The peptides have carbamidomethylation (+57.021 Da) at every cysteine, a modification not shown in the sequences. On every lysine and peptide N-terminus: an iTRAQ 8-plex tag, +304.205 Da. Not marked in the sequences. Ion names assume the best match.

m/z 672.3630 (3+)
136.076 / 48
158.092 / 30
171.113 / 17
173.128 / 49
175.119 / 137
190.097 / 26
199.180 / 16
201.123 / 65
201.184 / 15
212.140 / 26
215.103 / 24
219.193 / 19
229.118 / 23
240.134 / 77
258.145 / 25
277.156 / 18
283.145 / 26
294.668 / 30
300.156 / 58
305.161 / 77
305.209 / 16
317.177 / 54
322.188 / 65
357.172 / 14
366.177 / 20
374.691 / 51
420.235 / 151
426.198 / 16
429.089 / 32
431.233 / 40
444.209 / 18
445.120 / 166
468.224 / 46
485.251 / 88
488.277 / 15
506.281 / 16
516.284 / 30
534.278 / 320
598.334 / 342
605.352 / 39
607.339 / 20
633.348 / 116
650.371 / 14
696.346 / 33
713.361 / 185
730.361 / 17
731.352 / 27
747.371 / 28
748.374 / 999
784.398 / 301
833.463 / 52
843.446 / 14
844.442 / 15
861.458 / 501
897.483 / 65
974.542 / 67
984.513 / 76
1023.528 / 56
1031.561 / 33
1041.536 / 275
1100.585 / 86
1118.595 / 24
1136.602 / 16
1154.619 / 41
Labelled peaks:
175.119,y1 +R
322.188,y2 +F
485.251,y3 +Y
598.334,y4 +L
713.361,y5 +D
784.398,y6 +A
897.483,y7 +L
984.513,y8 +S
1041.536,y9 +G
1154.619,y10 +L
420.235,b1 +D
534.278,b2 +N
633.348,b3 +V
748.374,b4 +D
861.458,b5 +L
974.542,b6 +L
1031.561,b7 +G
1118.595,b8 +S
158.092,y1-NH3
305.161,y2-NH3
468.224,y3-NH3
1023.528,y9-H2O
1136.602,y10-H2O
730.361,b4-H2O
731.352,b4-NH3
843.446,b5-H2O
844.442,b5-NH3
1100.585,b8-H2O
506.281,a2
605.352,a3
833.463,a5
171.113,internal-LG
173.128,internal-SL-CO
201.123,internal-SL
215.103,internal-VD
229.118,internal-DL
240.134,internal-LGS-H2O
258.145,internal-LGS
277.156,internal-LY
300.156,internal-LAD
136.076,imm. Y
305.209,cleaved tag
Match: DNVDLLGSLADLYFR
Match probability: 0.99
Modified residues: only the fixed ones
Mass error: -0.3 ppm
Bonds covered: 14 of 14
Protein: Anaphase promoting complex subunit 7 (Anapc7, D3ZIT4)
Observed mass: 2014.067 Da
Stretches of unproven order: none

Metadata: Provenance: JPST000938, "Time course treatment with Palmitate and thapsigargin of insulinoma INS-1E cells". Sample species: Rattus rattus. Recorded for this sample: material: INS-1E insulinoma cells; strain: INS-1E. Digestion enzyme: trypsin. The mass spectrometer used was LTQ Orbitrap Velos, with HCD as the fragmentation method.